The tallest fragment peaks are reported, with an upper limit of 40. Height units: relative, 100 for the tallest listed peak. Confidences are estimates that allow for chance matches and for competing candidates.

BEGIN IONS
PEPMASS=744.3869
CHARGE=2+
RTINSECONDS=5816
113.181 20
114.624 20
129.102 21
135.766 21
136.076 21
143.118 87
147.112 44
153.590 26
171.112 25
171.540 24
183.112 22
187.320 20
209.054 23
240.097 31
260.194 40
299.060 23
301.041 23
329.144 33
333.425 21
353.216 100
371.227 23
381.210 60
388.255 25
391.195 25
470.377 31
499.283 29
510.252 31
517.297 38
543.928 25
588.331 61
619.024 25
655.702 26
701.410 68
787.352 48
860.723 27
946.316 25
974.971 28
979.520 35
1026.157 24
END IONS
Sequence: [Gln->pyro-Glu]-QVGLENYLAEQIK - 0.99
Modifications: cyclisation to pyroglutamate on the N-terminus; Molecular formula: C67H106N16O22; Monoisotopic mass: 1486.7668 Da; Backbone bonds with an ion: 8 of 12; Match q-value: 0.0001; Protein: Bacterioferritin (bfrB, A0A0K2G8K8); Position in protein: 143-155; Order not shown by the fragments: Q1-L4, N6-Y7
Fragment matches: {"y1-H2O": 129.102, "imm. Y": 136.076, "y1": 147.112, "a2": 183.112, "y2": 260.194, "internal-AEQ": 329.144, "a4": 353.216, "y3-NH3": 371.227, "b4": 381.210, "y3": 388.255, "internal-NYL": 391.195, "y4-H2O": 499.283, "b5": 510.252, "y4": 517.297, "y5": 588.331, "y6": 701.410, "b7": 787.352}

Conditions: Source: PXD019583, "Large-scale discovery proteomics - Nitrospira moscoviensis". The biological material was derived from Nitrospira moscoviensis. Conditions of this sample: run type: fraction series; strain: M-1; genome: NZ_CP011801.1; material: cells; medium: NOB mineral salts medium with nitrite; setting: membrane bioreactor, steady state; extract: soluble protein fraction, high pH reversed-phase fractionated; fraction: high pH fraction 4. The digestion used trypsin. Instrument used: Q Exactive.